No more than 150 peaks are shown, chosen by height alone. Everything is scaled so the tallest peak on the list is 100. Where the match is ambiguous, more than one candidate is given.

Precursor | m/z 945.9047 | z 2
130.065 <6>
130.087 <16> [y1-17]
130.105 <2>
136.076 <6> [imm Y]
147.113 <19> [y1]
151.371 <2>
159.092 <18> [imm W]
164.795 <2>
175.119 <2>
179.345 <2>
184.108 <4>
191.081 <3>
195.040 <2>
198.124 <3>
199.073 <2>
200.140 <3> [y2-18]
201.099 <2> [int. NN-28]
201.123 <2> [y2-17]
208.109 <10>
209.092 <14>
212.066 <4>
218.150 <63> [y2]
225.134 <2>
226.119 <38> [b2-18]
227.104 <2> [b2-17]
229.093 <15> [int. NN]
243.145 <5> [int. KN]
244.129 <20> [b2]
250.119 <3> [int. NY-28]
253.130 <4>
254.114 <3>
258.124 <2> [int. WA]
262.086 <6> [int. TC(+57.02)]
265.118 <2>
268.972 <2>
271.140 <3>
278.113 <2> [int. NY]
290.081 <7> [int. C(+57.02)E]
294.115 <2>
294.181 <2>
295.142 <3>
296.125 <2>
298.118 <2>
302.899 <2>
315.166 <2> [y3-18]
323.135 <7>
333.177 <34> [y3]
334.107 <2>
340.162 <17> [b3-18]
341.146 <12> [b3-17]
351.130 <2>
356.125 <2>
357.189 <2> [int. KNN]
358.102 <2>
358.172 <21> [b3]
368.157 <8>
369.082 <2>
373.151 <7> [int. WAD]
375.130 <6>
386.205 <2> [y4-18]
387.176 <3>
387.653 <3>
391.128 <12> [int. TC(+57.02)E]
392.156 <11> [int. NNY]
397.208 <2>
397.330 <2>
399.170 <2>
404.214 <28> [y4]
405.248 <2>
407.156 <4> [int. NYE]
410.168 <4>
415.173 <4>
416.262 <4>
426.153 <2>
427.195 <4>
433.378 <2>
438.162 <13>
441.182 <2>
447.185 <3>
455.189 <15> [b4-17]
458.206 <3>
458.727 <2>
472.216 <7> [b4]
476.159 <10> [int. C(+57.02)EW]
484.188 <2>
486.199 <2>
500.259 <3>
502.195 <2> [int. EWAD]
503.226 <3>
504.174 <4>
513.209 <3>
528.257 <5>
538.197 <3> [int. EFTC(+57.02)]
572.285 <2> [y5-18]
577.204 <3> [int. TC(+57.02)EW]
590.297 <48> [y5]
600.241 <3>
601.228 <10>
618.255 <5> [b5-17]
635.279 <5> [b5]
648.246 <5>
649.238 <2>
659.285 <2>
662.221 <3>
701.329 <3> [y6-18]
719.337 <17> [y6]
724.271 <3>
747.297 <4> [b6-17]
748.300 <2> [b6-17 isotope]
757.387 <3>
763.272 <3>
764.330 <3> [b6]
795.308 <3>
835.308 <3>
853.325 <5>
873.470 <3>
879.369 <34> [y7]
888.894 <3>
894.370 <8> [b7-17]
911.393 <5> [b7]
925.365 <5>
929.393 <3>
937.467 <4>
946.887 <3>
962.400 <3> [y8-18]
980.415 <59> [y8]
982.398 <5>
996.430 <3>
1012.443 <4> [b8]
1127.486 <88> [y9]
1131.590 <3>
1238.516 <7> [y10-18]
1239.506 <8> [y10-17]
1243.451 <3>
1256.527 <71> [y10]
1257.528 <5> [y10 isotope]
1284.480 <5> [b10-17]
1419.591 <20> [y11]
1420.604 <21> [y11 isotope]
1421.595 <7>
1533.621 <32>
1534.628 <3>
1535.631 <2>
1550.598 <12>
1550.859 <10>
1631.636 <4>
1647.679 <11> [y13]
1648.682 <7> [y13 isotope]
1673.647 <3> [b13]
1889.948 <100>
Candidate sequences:
1. DKNNYEFTC(+57.02)EWADAK [firm, 99%]
Modifications: carbamidomethylation on C9; Chemical formula: C82H115N21O29S; Calculated monoisotopic mass: 1889.7890 Da; Backbone bonds with an ion: 13 of 14; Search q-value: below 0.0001; Measured neutral mass: 1889.795 Da

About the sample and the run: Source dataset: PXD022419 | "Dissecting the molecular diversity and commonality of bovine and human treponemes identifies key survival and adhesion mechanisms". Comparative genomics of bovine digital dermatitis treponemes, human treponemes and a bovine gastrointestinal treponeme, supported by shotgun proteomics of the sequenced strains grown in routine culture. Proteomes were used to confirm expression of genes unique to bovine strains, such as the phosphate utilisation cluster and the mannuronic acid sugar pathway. Sample conditions: organism: Treponema phagedenis; material: cell pellet. The digesting enzyme was trypsin. Data were collected on Q Exactive.